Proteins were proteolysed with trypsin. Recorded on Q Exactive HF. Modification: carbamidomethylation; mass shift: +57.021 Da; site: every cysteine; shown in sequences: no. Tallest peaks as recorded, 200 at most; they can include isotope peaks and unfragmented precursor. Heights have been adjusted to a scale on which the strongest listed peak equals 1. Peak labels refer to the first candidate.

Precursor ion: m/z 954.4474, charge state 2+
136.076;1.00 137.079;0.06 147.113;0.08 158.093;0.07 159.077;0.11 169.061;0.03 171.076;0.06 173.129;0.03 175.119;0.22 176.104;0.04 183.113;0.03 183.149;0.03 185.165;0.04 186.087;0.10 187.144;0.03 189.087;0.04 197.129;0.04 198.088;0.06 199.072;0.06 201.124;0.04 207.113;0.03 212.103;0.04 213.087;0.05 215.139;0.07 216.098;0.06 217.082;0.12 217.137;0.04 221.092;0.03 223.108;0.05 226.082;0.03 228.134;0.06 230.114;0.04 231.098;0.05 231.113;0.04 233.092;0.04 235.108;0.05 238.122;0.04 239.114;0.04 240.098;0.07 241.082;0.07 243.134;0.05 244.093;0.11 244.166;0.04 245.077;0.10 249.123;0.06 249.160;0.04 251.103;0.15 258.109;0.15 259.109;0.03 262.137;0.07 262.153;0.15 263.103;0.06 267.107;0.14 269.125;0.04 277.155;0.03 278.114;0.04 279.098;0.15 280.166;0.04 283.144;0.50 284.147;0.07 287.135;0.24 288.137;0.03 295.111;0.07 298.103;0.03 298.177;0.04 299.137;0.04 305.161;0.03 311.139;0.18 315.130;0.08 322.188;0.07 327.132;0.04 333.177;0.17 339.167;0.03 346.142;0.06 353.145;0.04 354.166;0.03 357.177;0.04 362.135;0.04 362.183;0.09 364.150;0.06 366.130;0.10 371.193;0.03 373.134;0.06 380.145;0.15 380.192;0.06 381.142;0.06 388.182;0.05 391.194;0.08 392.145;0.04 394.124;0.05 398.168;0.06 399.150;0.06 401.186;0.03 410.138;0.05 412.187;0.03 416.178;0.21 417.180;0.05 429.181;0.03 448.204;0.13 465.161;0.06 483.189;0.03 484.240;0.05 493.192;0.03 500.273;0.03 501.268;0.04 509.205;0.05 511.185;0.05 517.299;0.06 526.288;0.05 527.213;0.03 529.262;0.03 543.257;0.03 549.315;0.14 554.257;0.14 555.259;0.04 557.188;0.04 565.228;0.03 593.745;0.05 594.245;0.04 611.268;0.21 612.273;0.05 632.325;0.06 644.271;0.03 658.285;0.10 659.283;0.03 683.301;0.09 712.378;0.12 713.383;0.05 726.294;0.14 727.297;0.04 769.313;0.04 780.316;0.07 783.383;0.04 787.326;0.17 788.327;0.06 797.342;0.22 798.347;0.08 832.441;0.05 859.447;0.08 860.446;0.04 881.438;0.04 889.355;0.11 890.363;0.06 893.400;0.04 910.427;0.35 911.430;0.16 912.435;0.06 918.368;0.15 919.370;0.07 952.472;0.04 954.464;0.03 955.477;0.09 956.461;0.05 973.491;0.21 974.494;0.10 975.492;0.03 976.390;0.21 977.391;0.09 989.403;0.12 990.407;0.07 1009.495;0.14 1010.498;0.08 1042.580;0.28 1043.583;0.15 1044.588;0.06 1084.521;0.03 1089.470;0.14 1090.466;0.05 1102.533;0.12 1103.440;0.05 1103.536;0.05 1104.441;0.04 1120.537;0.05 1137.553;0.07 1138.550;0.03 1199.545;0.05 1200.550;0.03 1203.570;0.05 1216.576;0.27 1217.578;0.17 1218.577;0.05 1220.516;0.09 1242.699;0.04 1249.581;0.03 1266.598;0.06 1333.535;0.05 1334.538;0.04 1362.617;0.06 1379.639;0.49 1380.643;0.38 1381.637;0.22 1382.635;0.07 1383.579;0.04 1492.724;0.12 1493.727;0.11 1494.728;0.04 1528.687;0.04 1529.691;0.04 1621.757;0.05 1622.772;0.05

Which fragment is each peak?
- 175.119: y1 +R
- 322.188: y2 +F
- 549.315: y5 +GGI
- 712.378: y6 +Y
- 859.447: y7 +F
- 973.491: y8 +N
- 1102.533: y9 +E
- 1216.576: y10 +N
- 1379.639: y11 +Y
- 1492.724: y12 +I
- 1621.757: y13 +E
- 159.077: b2 +TG
- 287.135: b3 +Q
- 416.178: b4 +E
- 529.262: b5 +I
- 158.093: y1-NH3
- 305.161: y2-NH3
- 956.461: y8-NH3
- 1084.521: y9-H2O
- 543.257: y9-NH3^2
- 1199.545: y10-NH3
- 1362.617: y11-NH3
- 269.125: b3-H2O
- 398.168: b4-H2O
- 399.150: b4-NH3
- 388.182: a4
- 501.268: a5
- 228.134: int(GGI)
- 278.114: int(YGG)
- 315.130: int(GQE)
- 371.193: int(QEI)
- 136.076: imm(Y)
- 137.079: imm(Y) isotope
- 288.137: b3 isotope
- 417.180: b4 isotope
- 713.383: y6 isotope
- 860.446: y7 isotope
- 974.494: y8 isotope
- 975.492: y8 2nd isotope
- 1103.536: y9 isotope
- 1200.550: y10-NH3 isotope
- 1217.578: y10 isotope
- 1218.577: y10 2nd isotope
- 1380.643: y11 isotope
- 1381.637: y11 2nd isotope
- 1382.635: y11 3rd isotope
- 1493.727: y12 isotope
- 1494.728: y12 2nd isotope
- 1622.772: y13 isotope

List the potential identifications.
TGQEIYNENFYGGIFR
How sure: near certain
Likely also present: YFTDYMLSYDYDADK, 2+, precursor 955.40. Ions: y1 147.113, b2 311.139, y3 333.177, b3 412.187, y4 448.204, b4 527.213, y5 611.268, y6 726.294, y7 889.355, y8 976.390, y9 1089.470, y10 1220.516, y11 1383.579